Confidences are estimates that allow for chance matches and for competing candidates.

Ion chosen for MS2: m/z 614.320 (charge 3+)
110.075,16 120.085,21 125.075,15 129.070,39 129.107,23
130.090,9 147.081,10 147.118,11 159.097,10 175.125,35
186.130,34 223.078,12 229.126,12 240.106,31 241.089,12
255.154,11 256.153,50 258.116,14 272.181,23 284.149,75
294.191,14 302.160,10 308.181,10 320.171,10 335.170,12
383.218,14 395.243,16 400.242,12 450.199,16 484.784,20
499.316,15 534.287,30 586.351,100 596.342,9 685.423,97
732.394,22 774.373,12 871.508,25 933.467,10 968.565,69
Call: IDQMKEQPWVSVQPR
Confidence: 60%
Other contenders: none found
Precursor neutral mass: 1839.938 Da
Fragment assignments: none

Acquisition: The specimen is from Homo sapiens. The spectra were recorded with HCD fragmentation.